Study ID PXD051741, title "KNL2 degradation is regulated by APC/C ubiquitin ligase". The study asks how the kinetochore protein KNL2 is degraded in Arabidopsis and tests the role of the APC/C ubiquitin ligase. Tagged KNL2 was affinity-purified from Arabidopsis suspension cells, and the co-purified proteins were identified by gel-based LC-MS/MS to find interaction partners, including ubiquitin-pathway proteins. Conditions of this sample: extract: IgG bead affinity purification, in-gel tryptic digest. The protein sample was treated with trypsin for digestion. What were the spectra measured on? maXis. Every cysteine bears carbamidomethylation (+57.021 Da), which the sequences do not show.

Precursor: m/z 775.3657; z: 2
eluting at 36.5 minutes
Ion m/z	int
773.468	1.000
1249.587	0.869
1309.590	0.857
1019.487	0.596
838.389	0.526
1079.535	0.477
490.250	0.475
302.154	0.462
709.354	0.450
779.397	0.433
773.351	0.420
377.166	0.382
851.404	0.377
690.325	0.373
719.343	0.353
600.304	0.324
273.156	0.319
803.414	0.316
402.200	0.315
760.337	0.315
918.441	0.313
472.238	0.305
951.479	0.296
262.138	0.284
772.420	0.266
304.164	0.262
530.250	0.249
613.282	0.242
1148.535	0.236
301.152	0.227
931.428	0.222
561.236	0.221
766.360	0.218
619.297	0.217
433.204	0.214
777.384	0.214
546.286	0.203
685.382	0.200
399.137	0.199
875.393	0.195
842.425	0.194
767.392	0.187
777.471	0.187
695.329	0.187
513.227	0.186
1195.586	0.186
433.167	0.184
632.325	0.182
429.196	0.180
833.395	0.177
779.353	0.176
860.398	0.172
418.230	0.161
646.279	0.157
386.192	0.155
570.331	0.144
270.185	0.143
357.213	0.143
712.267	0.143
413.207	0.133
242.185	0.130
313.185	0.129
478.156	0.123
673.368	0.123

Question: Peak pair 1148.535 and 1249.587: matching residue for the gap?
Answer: That is a gap of 101.052, so it matches threonine (T) (residue mass 101.048).

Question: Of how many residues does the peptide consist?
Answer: Peptide length = 14 residues.

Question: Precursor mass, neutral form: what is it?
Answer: 1548.717 Da, the result of (m/z minus 1.00728) times 2.

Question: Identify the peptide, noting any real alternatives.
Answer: SNVTETDIAEIN[Deamidated]DK (confidence 0.98)

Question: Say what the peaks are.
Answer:
- y2, 262.14
- y3, 377.17
- y4, 490.25
- y5, 619.30
- y6, 690.33
- y7, 803.41
- y8, 918.44
- y9, 1019.49
- y10, 1148.54
- y11, 1249.59
- b3, 301.15
- b4, 402.20
- b8, 860.40
- b9, 931.43
- y4-H2O, 472.24
- b5-H2O, 513.23
- a3, 273.16
- parent-H2O++, 766.36
- internal-DIAE, 429.20